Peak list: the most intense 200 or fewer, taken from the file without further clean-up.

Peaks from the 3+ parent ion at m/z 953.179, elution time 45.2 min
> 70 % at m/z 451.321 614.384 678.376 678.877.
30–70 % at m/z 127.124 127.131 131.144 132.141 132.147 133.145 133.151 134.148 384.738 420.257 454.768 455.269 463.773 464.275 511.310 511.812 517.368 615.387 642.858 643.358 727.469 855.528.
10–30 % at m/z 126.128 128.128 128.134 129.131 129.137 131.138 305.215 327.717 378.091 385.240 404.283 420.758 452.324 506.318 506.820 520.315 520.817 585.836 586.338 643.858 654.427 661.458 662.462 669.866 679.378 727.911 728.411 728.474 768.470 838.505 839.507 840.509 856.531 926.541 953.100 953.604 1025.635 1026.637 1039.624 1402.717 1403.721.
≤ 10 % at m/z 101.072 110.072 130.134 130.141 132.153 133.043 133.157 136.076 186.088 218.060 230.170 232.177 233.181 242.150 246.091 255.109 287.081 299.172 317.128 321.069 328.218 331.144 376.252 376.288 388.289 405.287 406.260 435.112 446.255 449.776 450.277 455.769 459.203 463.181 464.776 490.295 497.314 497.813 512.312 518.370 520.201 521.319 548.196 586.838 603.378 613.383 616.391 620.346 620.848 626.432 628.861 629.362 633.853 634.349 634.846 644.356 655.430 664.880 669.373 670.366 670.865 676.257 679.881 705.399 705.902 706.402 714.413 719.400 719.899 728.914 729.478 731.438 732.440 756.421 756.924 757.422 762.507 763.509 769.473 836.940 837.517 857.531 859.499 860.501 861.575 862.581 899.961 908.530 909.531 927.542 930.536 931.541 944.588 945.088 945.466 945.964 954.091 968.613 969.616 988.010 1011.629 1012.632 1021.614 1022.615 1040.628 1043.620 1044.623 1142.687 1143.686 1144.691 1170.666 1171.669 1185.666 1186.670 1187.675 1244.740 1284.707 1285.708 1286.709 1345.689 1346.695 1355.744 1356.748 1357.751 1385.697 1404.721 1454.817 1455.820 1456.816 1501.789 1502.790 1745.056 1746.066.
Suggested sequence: (+304.21)-VIHNASIMNAVGC(+57.02)C(+57.02)GLQLYK(+304.21) with an M+1 precursor
Match confidence: fairly confident, 90%
Modifications: a TMTpro tag on the N-terminus, carbamidomethylation on C13, carbamidomethylation on C14 and a TMTpro tag on K20
Chemical formula: C112[13C]14H208N30[15N]4O34S3
Explained intensity: 87%
Protein match: Diphthine methyl ester synthase (DPH5, Q9H2P9)
Organism: Homo sapiens
Observed mass: 2856.515 Da (M+1 peak)
Annotated peaks: y2 614.384, y1 451.321, b10 2+ isotope 678.877, b10 2+ 678.376, y3 727.469, reporter 133.151, b6-H2O 2+ 454.768, reporter 133.145, reporter 132.147, b6 2+ 463.773, reporter 134.148, b9 2+ isotope 643.358, reporter 132.141, b7-H2O 2+ 511.310, b9 2+ 642.858, b5 2+ 420.257, b4 2+ 384.738, b6-H2O 2+ isotope 455.269, y4 855.528, y2 isotope 615.387, b7-H2O 2+ isotope 511.812, reporter 127.131, b6 2+ isotope 464.275, b2 517.368, reporter 131.144, reporter 127.124, b10 2+ 2nd isotope 679.378, reporter 128.128, reporter 126.128, reporter 128.134, b5 839.507, b3 654.427, b1 404.283, y3 isotope 728.474, b5 2+ isotope 420.758, b9 2+ 2nd isotope 643.858, b8 2+ 585.836, reporter 131.138, b7 2+ 520.315, y9 isotope 1403.721, y4-NH3 838.505, reporter 129.131, y4 isotope 856.531, y1 isotope 452.324, y6 1025.635, y9 1402.717, b4 768.470, b4 2+ isotope 385.240, b8 2+ isotope 586.338, b6 926.541, b3 2+ 327.717, b7 2+ isotope 520.817, b7 1039.624, tag ion 305.215, b11 2+ isotope 728.411, y6 isotope 1026.637, reporter 129.137, b10-NH3 2+ 669.866, b5 isotope 840.509, int(GC(+57.02)C(+57.02)) 378.091, b11 2+ 727.911, b9 isotope 1285.708, b10 isotope 1356.748, b8 1170.666, b10 1355.744, b2 isotope 518.370, b9 1284.707, int(MNA) 317.128, b7-H2O 1021.614, b7 isotope 1040.628, b11 isotope 1455.820, int(GC(+57.02)) 218.060, b6-H2O 908.530, y7 1185.666, y9 2nd isotope 1404.721, y4-H2O 837.517, b7-H2O 2+ 2nd isotope 512.312, reporter 130.141, b4 isotope 769.473, b6 isotope 927.542, imm H 110.072, b8 isotope 1171.669, y5 968.613, b3 isotope 655.430, int(C(+57.02)GL) 331.144, b6-H2O 2+ 2nd isotope 455.769, b10-NH3 2+ isotope 670.366, imm C(cam) 133.043, b9-NH3 2+ 634.349, b7-H2O isotope 1022.615, y7 isotope 1186.670, b11 1454.817, b12 2+ isotope 756.924, a1 376.288, b6 2+ 2nd isotope 464.776, a3 626.432, reporter 130.134, int(C(+57.02)GLQ) 459.203, b9-NH3 2+ isotope 634.846, b6-H2O isotope 909.531, int(NA) 186.088, y10 isotope 1502.790, y2 2nd isotope 616.391, y8 isotope 1346.695, y4 2nd isotope 857.531, y5 isotope 969.616, b11-NH3 2+ isotope 719.899, b9 2+ 3rd isotope 644.356, b11 2+ 2nd isotope 728.914, b10 2+ 3rd isotope 679.881, b12 2+ 756.421, int(MN) 246.091, int(LQ) 242.150, y3 2nd isotope 729.478, y8 1345.689, a7 1011.629, imm Y 136.076, b8 2+ 2nd isotope 586.838, b1 isotope 405.287, int(GLQ) 299.172, int(GC(+57.02)C(+57.02)G) 435.112, b10 2nd isotope 1357.751, b11-NH3 2+ 719.400, int(C(+57.02)C(+57.02)) 321.069, b9 2nd isotope 1286.709, b9-H2O 2+ 633.853, y7 2nd isotope 1187.675, reporter 132.153, b10-H2O 2+ 669.373, b10-NH3 2+ 2nd isotope 670.865, b11 2nd isotope 1456.816, b12 2+ 2nd isotope 757.422, imm Q 101.072, y10 1501.789, reporter 133.157, b3 2+ isotope 328.218, a7 isotope 1012.632, b7 2+ 2nd isotope 521.319, y9-NH3 1385.697

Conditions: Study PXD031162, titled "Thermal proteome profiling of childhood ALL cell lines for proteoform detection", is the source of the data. The sample comes from Homo sapiens. Sample details: material: cells; health: childhood B cell precursor acute lymphoblastic leukemia; extract: soluble protein after heat treatment; fraction: 56. Cleaved with trypsin. Data were collected with HCD fragmentation on Q Exactive HF.